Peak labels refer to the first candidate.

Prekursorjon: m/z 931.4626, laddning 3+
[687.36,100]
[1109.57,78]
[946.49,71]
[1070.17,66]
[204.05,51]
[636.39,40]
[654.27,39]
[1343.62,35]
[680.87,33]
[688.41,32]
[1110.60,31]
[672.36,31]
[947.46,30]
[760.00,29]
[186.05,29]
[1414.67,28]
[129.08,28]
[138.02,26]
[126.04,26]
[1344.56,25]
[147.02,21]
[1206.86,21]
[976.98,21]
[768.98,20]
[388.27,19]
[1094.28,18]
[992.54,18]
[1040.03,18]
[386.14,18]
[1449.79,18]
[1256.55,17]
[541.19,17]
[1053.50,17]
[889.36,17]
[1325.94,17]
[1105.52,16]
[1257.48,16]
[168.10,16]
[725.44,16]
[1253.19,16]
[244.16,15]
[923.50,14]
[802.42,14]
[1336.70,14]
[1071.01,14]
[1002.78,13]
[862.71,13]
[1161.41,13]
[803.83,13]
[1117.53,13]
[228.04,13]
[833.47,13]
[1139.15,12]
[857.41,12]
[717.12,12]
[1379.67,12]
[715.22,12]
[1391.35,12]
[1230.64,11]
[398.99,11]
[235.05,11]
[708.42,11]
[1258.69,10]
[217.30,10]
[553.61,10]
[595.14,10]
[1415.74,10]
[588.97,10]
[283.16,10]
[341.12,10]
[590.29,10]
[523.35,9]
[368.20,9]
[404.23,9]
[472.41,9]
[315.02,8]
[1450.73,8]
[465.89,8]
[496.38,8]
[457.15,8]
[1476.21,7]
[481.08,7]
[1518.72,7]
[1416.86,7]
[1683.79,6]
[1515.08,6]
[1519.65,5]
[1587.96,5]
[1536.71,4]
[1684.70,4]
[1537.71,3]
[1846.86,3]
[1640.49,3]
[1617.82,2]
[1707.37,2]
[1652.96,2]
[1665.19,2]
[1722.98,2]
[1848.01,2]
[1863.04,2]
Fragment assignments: 388.27 = y3, 590.29 = y5, 687.36 = y6, 802.42 = y7, 889.36 = y8, 946.49 = y9, 1109.57 = y10, 1256.55 = y11, 1343.62 = y12, 672.36 = y12^2, 1414.67 = y13, 1070.17 = y21^2, 1230.64 = y24^2, 404.23 = b5, 992.54 = b11, 1105.52 = b12, 553.61 = b12^2, 1449.79 = b16, 725.44 = b16^2, 1536.71 = b17, 768.98 = b17^2, 1683.79 = b18, 1846.86 = b19, 1053.50 = b22^2, 129.08 = y1-18, 228.04 = b3-18, 315.02 = b4-18, 386.14 = b5-18, 680.87 = b15-18^2, 1518.72 = b17-18, 833.47 = b18-18^2, 147.02 = y1 or a2, 654.27 = b7 or b14^2, 688.41 = y6 13C, 947.46 = y9 13C, 1110.60 = y10 13C, 1257.48 = y11 13C, 1344.56 = y12 13C, 1415.74 = y13 13C, 1450.73 = b16 13C, 1519.65 = b17-18 13C, 1537.71 = b17 13C, 1684.70 = b18 13C, 1848.01 = b19 13C
Sequence: SSASAIHPPGSLTTAASFYGSDPSDLKK [0.98]
Elemental formula: C122H190N32O43
Calculated monoisotopic mass: 2791.3665 Da
Explained intensity: 57%
Protein match: Microtubule-associated tumor suppressor candidate 2 homolog (Mtus2, Q3UHD3)
Location: 777-804
Species: Mus musculus
Residues the ladder does not order: S1-S4, I6-H7, P8-S11, T13-A15, S24-D25, L26-K28

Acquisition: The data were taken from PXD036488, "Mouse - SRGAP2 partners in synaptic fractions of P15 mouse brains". The sample originates from Mus musculus. Sample conditions: strain: Swiss; material: brain synaptic membrane fraction; time: postnatal day 15; extract: co-immunoprecipitation, on-bead tryptic digest. enzyme=trypsin. The measurements used Orbitrap Fusion as the mass spectrometer and HCD for fragmentation. The fragment scans are low resolution (about ±0.5 m/z).